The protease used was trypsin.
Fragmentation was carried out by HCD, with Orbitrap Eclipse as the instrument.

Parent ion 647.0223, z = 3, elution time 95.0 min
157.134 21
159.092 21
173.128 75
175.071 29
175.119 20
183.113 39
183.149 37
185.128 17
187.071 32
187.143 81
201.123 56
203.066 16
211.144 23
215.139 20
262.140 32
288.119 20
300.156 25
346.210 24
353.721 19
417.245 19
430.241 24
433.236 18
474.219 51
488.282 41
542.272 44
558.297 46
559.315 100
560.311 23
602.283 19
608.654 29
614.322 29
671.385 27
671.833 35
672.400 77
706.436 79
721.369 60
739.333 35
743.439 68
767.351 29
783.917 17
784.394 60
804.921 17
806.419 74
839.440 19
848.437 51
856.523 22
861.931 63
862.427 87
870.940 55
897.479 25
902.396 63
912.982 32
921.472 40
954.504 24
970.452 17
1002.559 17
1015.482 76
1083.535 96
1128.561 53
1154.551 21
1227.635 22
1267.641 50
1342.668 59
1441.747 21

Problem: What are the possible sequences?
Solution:
  LRDGNLDLGELAIAAAAQK [99%]

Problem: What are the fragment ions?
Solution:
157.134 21 ?
159.092 21 ?
173.128 75 ?
175.071 29 ?
175.119 20 ?
183.113 39 ?
183.149 37 ?
185.128 17 ?
187.071 32 ?
187.143 81 ?
201.123 56 ?
203.066 16 ?
211.144 23 ?
215.139 20 ?
262.140 32 ?
288.119 20 ?
300.156 25 int. LGE
346.210 24 y3
353.721 19 ?
417.245 19 y4
430.241 24 ?
433.236 18 ?
474.219 51 ?
488.282 41 y5
542.272 44 b10++
558.297 46 ?
559.315 100 y6
560.311 23 ?
602.283 19 ?
608.654 29 ?
614.322 29 ?
671.385 27 ?
671.833 35 ?
672.400 77 y7
706.436 79 ?
721.369 60 ?
739.333 35 ?
743.439 68 y8
767.351 29 ?
783.917 17 ?
784.394 60 b7
804.921 17 ?
806.419 74 ?
839.440 19 ?
848.437 51 ?
856.523 22 y9
861.931 63 ?
862.427 87 ?
870.940 55 ?
897.479 25 b8
902.396 63 ?
912.982 32 ?
921.472 40 ?
954.504 24 b9
970.452 17 ?
1002.559 17 ?
1015.482 76 ?
1083.535 96 b10
1128.561 53 ?
1154.551 21 ?
1227.635 22 ?
1267.641 50 b12
1342.668 59 ?
1441.747 21 ?
Likely co-fragmented peptide: VTEGLVDVILYHQPDDK (3+), giving b2 201.123, y2 262.140, y4 474.219, y6 739.333, y7 902.396, y8 1015.482, y9 1128.561, y10 1227.635, y11 1342.668